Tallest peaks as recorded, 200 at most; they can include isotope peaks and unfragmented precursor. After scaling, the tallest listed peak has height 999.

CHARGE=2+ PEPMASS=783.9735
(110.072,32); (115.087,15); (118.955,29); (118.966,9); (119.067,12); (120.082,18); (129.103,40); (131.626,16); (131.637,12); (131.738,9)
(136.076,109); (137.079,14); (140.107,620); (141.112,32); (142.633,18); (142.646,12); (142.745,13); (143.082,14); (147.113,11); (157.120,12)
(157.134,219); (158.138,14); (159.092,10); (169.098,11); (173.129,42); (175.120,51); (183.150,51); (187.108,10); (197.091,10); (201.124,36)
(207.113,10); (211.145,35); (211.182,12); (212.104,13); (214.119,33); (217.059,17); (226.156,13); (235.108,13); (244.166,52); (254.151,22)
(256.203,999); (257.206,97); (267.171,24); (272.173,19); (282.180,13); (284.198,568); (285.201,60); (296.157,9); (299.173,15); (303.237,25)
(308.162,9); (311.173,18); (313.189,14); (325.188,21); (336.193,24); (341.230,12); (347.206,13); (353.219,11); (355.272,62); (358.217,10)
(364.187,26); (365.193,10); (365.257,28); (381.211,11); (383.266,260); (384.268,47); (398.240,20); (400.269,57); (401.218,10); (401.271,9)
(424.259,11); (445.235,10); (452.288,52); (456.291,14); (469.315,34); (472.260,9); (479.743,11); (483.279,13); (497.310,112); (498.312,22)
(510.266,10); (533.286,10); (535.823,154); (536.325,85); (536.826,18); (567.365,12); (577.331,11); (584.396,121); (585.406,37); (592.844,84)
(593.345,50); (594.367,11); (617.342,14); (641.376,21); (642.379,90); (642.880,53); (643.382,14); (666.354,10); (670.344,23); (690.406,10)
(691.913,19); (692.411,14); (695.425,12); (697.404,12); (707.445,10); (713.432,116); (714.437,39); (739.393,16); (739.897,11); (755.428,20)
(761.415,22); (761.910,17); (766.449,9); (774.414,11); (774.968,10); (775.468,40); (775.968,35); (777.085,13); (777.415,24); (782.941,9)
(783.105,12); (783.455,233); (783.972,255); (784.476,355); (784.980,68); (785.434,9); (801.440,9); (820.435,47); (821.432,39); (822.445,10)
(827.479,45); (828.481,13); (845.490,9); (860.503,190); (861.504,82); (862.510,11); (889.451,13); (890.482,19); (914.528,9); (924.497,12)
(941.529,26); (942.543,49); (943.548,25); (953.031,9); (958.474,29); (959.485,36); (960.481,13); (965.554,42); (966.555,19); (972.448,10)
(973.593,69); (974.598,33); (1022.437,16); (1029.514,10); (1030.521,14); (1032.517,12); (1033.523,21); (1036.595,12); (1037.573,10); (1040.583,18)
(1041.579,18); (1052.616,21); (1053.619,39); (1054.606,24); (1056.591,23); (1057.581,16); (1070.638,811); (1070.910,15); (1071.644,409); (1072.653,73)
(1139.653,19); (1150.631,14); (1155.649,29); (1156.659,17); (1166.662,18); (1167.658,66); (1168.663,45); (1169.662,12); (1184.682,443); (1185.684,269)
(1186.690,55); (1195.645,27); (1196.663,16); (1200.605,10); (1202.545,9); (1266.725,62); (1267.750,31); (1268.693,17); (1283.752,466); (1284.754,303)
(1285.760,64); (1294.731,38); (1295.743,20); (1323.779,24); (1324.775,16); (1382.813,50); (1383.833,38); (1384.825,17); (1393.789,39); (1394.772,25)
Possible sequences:
#1 K(+56.03)VVNPLFEK(+56.03)RPK [good]
Mass error: +2.0 ppm | Explained intensity: 71% | Bond coverage: 10 of 11 | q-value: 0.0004 | Residues whose order the peaks leave open: E8-K9
Annotation:
Imm-F	120.082
y1-18	129.103
y1	147.113
a1	157.134
a1+i	158.138
PL-28 internal	183.150
PL internal	211.145
NP internal	212.104
VN internal	214.119
y2-18	226.156
y2	244.166
a2	256.203
a2+i	257.206
b2-17	267.171
b2	284.198
b2+i	285.201
VNP internal	311.173
VVN internal	313.189
NPL internal	325.188
K(+56.03)R internal	341.230
a3	355.272
PLF internal	358.217
b3-18	365.257
b3	383.266
b3+i	384.268
y3	400.269
y3+i	401.271
VNPL internal	424.259
a4	469.315
NPLF internal	472.260
b8-18^2	483.279
b4	497.310
b4+i	498.312
y8^2	535.823
y8^2+i	536.325
y8^2+2i	536.826
y4-17	567.365
b5-17	577.331
y9^2	592.844
y9^2+i	593.345
b5	594.367
FEK(+56.03)R internal	617.342
y10^2	642.379
y10^2+i	642.880
y10^2+2i	643.382
y11^2	691.913
y11^2+i	692.411
y5-18	695.425
b6	707.445
y5	713.432
y5+i	714.437
precursor-18^2	774.968
precursor-17^2	775.468
precursor-17^2+i	775.968
precursor^2	783.972
precursor^2+i	784.476
precursor^2+2i	784.980
PLFEK(+56.03)R internal	827.479
PLFEK(+56.03)R internal+i	828.481
y6	860.503
y6+i	861.504
y6+2i	862.510
b8-18	965.554
b8-18+i	966.555
y7	973.593
y7+i	974.598
y8-17	1053.619
y8	1070.638
y8+i	1071.644
y8+2i	1072.653
y9-18	1166.662
y9	1184.682
y9+i	1185.684
y9+2i	1186.690
y10-17	1266.725
y10	1283.752
y10+i	1284.754
y10+2i	1285.760
b10	1323.779
b10+i	1324.775
y11	1382.813

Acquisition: This one is from Homo sapiens. Conditions of this sample: strain: U2OS; material: cells (histone gel bands from total extract). Protease used: trypsin. Spectra from Q Exactive HF, fragmentation method HCD.